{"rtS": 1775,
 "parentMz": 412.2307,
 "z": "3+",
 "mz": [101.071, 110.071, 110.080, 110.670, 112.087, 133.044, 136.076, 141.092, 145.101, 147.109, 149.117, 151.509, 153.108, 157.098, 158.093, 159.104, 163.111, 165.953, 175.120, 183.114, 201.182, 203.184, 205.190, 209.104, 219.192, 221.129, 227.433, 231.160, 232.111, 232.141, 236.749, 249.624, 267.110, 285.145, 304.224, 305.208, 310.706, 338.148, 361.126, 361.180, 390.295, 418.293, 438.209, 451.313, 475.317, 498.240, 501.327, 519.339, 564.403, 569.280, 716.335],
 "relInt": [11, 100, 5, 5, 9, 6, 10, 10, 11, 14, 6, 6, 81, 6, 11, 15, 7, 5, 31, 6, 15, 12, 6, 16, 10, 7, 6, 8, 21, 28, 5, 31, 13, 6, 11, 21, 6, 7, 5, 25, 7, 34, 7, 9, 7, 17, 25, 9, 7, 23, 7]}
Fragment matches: 110.071: immonium H; 112.087: immonium R-17; 158.093: y1-17; 175.120: y1; 209.104: int(AH); 232.141: y2; 249.624: y4(2+); 267.110: int(HE); 285.145: y5(2+); 361.180: y3; 390.295: a1; 418.293: b1; 498.240: y4; 501.327: b2-18; 519.339: b2; 569.280: y5; 716.335: y6
Best candidate: [iTRAQ8plex]-LTFAHEGR
Confidence: confident
Modified residues: an iTRAQ 8-plex tag on the N-terminus
Calculated mass: 1233.6773 Da
Mass error: -5.7 ppm
Cleavages seen: 7 of 7
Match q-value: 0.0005
Neutral mass: 1233.670 Da

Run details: The analysed material came from Capra hircus. The digestion used trypsin. Instrument = Q Exactive HF.